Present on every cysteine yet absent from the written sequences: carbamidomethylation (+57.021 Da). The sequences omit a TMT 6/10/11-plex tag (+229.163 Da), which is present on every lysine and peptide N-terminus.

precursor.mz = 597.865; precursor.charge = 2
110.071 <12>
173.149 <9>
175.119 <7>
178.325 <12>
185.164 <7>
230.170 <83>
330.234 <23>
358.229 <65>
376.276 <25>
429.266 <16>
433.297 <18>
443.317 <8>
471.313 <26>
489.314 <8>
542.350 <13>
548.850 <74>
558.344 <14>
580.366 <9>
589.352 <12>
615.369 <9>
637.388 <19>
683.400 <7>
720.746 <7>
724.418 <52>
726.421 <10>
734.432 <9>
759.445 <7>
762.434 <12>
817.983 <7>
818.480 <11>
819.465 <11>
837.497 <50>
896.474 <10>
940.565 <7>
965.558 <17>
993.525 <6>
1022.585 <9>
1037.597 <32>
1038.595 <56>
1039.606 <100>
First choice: QISGFGK [firm, 99%]
Modifications: only the fixed ones; Intensity explained: 48%; Backbone bonds with an ion: 6 of 6; Source protein: Membrane cofactor protein (CD46, P15529); Protein's organism: Homo sapiens; Residues whose order the peaks leave open: none
Annotated peaks: 230.170: intact tag, 330.234: a1, 358.229: b1, 376.276: y1, 433.297: y2, 443.317: a2, 471.313: b2, 558.344: b3, 580.366: y3, 589.352: p-NH3²⁺, 615.369: b4, 637.388: y4, 724.418: y5, 762.434: b5, 837.497: y6

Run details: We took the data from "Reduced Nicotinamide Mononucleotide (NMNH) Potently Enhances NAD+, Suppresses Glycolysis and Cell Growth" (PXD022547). The sample derives from Homo sapiens. Sample details: material: cultured cells. The protein sample was treated with trypsin for digestion. MS/MS on Orbitrap Fusion Lumos, fragmentation by HCD.